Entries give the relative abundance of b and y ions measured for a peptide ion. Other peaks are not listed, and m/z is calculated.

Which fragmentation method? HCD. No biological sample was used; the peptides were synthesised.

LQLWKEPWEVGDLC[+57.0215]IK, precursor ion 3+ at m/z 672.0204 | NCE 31
peak 147.113 I=24 [y1] / peak 242.150 I=100 [b2] / peak 260.197 I=13 [y2] / peak 355.234 I=12 [b3] / peak 420.228 I=20 [y3]
peak 533.312 I=32 [y4] / peak 541.295 I=7 [b8^2+] / peak 605.816 I=4 [b9^2+] / peak 608.805 I=10 [y10^2+] / peak 648.339 I=10 [y5]
peak 705.360 I=81 [y6] / peak 737.374 I=18 [y12^2+] / peak 798.451 I=9 [b6] / peak 804.428 I=47 [y7] / peak 830.414 I=13 [y13^2+]
peak 877.932 I=3 [b14^2+] / peak 886.956 I=15 [y14^2+] / peak 895.504 I=5 [b7] / peak 933.471 I=25 [y8] / peak 934.474 I=11 [b15^2+]
peak 950.985 I=2 [y15^2+] / peak 1081.583 I=6 [b8] / peak 1119.550 I=8 [y9] / peak 1210.625 I=5 [b9] / peak 1216.603 I=52 [y10]
peak 1345.646 I=11 [y11] / peak 1473.741 I=4 [y12]

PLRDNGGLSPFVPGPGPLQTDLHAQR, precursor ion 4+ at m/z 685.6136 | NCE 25
peak 312.682 I=2 [y5^2+] / peak 444.905 I=4 [y12^3+] / peak 455.741 I=5 [b9^2+] / peak 496.264 I=33 [y14^3+] / peak 504.267 I=6 [b10^2+]
peak 511.274 I=1 [y4] / peak 529.286 I=3 [y15^3+] / peak 577.801 I=14 [b11^2+] / peak 578.309 I=10 [y16^3+] / peak 589.817 I=2 [y10^2+]
peak 610.660 I=5 [y17^3+] / peak 618.328 I=2 [y11^2+] / peak 624.358 I=2 [y5] / peak 627.336 I=11 [b12^2+] / peak 666.855 I=12 [y12^2+]
peak 695.365 I=8 [y13^2+] / peak 696.373 I=3 [y20^3+] / peak 710.358 I=2 [b7] / peak 743.892 I=100 [y14^2+] / peak 823.442 I=5 [b8]
peak 840.432 I=2 [y7] / peak 910.474 I=13 [b9] / peak 915.487 I=4 [y17^2+] / peak 1154.595 I=6 [b11] / peak 1253.664 I=11 [b12]

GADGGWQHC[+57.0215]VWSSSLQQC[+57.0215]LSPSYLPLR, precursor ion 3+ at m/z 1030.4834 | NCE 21
peak 175.119 I=6 [y1] / peak 385.256 I=61 [y3] / peak 423.248 I=4 [y7^2+] / peak 466.764 I=2 [y8^2+] / peak 498.340 I=23 [y4]
peak 603.321 I=3 [y10^2+] / peak 627.759 I=3 [b11^2+] / peak 661.403 I=4 [y5] / peak 667.350 I=10 [y11^2+] / peak 671.275 I=2 [b12^2+]
peak 672.274 I=2 [b7] / peak 714.791 I=3 [b13^2+] / peak 731.380 I=10 [y12^2+] / peak 748.435 I=4 [y6] / peak 758.307 I=4 [b14^2+]
peak 787.922 I=3 [y13^2+] / peak 809.333 I=2 [b8] / peak 814.849 I=6 [b15^2+] / peak 831.438 I=4 [y14^2+] / peak 845.488 I=100 [y7]
peak 874.954 I=4 [y15^2+] / peak 878.878 I=24 [b16^2+] / peak 918.470 I=7 [y16^2+] / peak 932.520 I=73 [y8] / peak 942.908 I=26 [b17^2+]
peak 969.363 I=2 [b9] / peak 1011.509 I=8 [y17^2+] / peak 1022.923 I=25 [b18^2+] / peak 1045.604 I=28 [y9] / peak 1068.432 I=14 [b10]
peak 1079.465 I=30 [b19^2+] / peak 1122.981 I=43 [b20^2+] / peak 1205.635 I=27 [y10] / peak 1209.588 I=2 [y20^2+] / peak 1215.024 I=2 [b22^2+]
peak 1254.511 I=14 [b11] / peak 1296.555 I=7 [b23^2+] / peak 1333.693 I=19 [y11] / peak 1341.543 I=5 [b12] / peak 1353.097 I=21 [b24^2+]
peak 1428.575 I=3 [b13] / peak 1461.752 I=10 [y12] / peak 1515.607 I=4 [b14] / peak 1628.691 I=7 [b15] / peak 1756.750 I=4 [b16]

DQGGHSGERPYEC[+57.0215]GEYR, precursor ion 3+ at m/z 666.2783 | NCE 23
peak 338.182 I=50 [y2] / peak 751.820 I=50 [y12^2+] / peak 830.326 I=50 [b15^2+] / peak 877.371 I=100 [y15^2+]

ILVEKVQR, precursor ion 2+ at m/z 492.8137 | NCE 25
peak 175.119 I=6 [y1] / peak 227.175 I=59 [b2] / peak 265.674 I=2 [y4^2+] / peak 303.178 I=5 [y2] / peak 326.244 I=10 [b3]
peak 330.195 I=4 [y5^2+] / peak 379.730 I=79 [y6^2+] / peak 402.246 I=16 [y3] / peak 436.272 I=64 [y7^2+] / peak 455.286 I=6 [b4]
peak 530.341 I=24 [y4] / peak 583.381 I=2 [b5] / peak 659.383 I=55 [y5] / peak 682.450 I=4 [b6] / peak 758.452 I=100 [y6]
peak 810.508 I=3 [b7] / peak 871.536 I=9 [y7]

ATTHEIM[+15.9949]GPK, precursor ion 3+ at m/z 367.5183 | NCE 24
peak 147.113 I=1 [y1] / peak 173.092 I=17 [b2] / peak 244.166 I=6 [y2] / peak 301.187 I=19 [y3] / peak 411.199 I=1 [b4]
peak 414.208 I=100 [y7^2+] / peak 448.222 I=13 [y4] / peak 464.731 I=86 [y8^2+] / peak 515.255 I=93 [y9^2+] / peak 540.241 I=3 [b5]
peak 561.307 I=16 [y5] / peak 653.325 I=2 [b6] / peak 690.349 I=47 [y6] / peak 827.408 I=16 [y7]

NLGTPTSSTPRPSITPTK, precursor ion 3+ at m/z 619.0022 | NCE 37
peak 147.113 I=40 [y1] / peak 228.134 I=96 [b2] / peak 248.160 I=25 [y2] / peak 285.156 I=25 [b3] / peak 345.213 I=100 [y3]
peak 386.203 I=7 [b4] / peak 446.261 I=17 [y4] / peak 498.795 I=5 [y9^2+] / peak 549.319 I=2 [y10^2+] / peak 592.835 I=4 [y11^2+]
peak 605.315 I=2 [b12^2+] / peak 636.351 I=20 [y12^2+] / peak 686.875 I=21 [y13^2+] / peak 705.373 I=2 [b14^2+] / peak 735.402 I=96 [y14^2+]
peak 743.430 I=9 [y7] / peak 785.925 I=7 [y15^2+] / peak 814.436 I=17 [y16^2+] / peak 996.584 I=40 [y9] / peak 1184.663 I=15 [y11]
peak 1209.622 I=2 [b12] / peak 1271.695 I=28 [y12] / peak 1296.654 I=2 [b13] / peak 1372.743 I=19 [y13] / peak 1469.796 I=8 [y14]

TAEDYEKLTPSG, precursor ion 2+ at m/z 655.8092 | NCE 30
peak 163.071 I=3 [y2] / peak 173.092 I=58 [b2] / peak 260.124 I=100 [y3] / peak 302.135 I=12 [b3] / peak 361.172 I=11 [y4]
peak 417.162 I=10 [b4] / peak 574.777 I=2 [b10^2+] / peak 580.225 I=3 [b5] / peak 602.351 I=9 [y6] / peak 709.268 I=5 [b6]
peak 731.393 I=11 [y7] / peak 837.362 I=3 [b7] / peak 894.457 I=10 [y8] / peak 950.447 I=13 [b8] / peak 1009.484 I=13 [y9]
peak 1051.494 I=23 [b9] / peak 1138.526 I=14 [y10]

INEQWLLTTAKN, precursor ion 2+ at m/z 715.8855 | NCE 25
peak 133.061 I=13 [y1] / peak 228.134 I=73 [b2] / peak 261.156 I=42 [y2] / peak 332.193 I=26 [y3] / peak 357.177 I=42 [b3]
peak 433.241 I=52 [y4] / peak 473.771 I=2 [y8^2+] / peak 485.235 I=32 [b4] / peak 534.288 I=100 [y5] / peak 537.801 I=4 [y9^2+]
peak 602.322 I=10 [y10^2+] / peak 647.372 I=81 [y6] / peak 649.859 I=4 [b11^2+] / peak 659.344 I=16 [y11^2+] / peak 671.315 I=38 [b5]
peak 760.456 I=70 [y7] / peak 784.399 I=37 [b6] / peak 897.483 I=18 [b7] / peak 946.536 I=83 [y8] / peak 998.531 I=6 [b8]
peak 1074.594 I=39 [y9] / peak 1099.578 I=2 [b9] / peak 1170.615 I=4 [b10] / peak 1203.637 I=56 [y10] / peak 1298.710 I=1 [b11]
peak 1317.680 I=16 [y11]

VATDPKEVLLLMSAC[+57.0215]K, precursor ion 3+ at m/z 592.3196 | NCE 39
peak 147.113 I=41 [y1] / peak 171.113 I=44 [b2] / peak 307.143 I=100 [y2] / peak 378.181 I=43 [y3] / peak 387.187 I=10 [b4]
peak 465.213 I=83 [y4] / peak 596.253 I=92 [y5] / peak 612.335 I=4 [b6] / peak 709.337 I=53 [y6] / peak 741.378 I=33 [b7]
peak 822.421 I=34 [y7] / peak 840.446 I=40 [b8] / peak 935.505 I=19 [y8] / peak 953.530 I=37 [b9] / peak 1034.574 I=5 [y9]
peak 1066.614 I=14 [b10] / peak 1163.616 I=11 [y10]

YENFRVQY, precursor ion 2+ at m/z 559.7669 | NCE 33
peak 182.081 I=14 [y1] / peak 293.113 I=29 [b2] / peak 310.140 I=2 [y2] / peak 355.666 I=2 [b5^2+] / peak 405.201 I=1 [b6^2+]
peak 407.156 I=4 [b3] / peak 409.208 I=1 [y3] / peak 413.714 I=2 [y6^2+] / peak 565.309 I=10 [y4] / peak 710.326 I=12 [b5]
peak 712.378 I=19 [y5] / peak 809.394 I=21 [b6] / peak 826.421 I=100 [y6] / peak 937.453 I=15 [b7] / peak 955.463 I=39 [y7]

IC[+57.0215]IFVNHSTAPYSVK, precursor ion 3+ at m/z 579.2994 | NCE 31
peak 147.113 I=25 [y1] / peak 246.181 I=12 [y2] / peak 274.122 I=94 [b2] / peak 333.213 I=16 [y3] / peak 387.206 I=8 [b3]
peak 495.256 I=13 [y9^2+] / peak 496.277 I=3 [y4] / peak 534.274 I=4 [b4] / peak 552.278 I=21 [y10^2+] / peak 572.284 I=1 [b10^2+]
peak 593.329 I=46 [y5] / peak 601.812 I=24 [y11^2+] / peak 664.366 I=16 [y6] / peak 675.346 I=79 [y12^2+] / peak 731.888 I=100 [y13^2+]
peak 747.386 I=2 [b6] / peak 765.414 I=25 [y7] / peak 811.903 I=87 [y14^2+] / peak 852.446 I=49 [y8] / peak 971.477 I=5 [b8]
peak 989.505 I=24 [y9] / peak 1103.548 I=25 [y10] / peak 1143.562 I=2 [b10] / peak 1202.616 I=10 [y11] / peak 1349.685 I=7 [y12]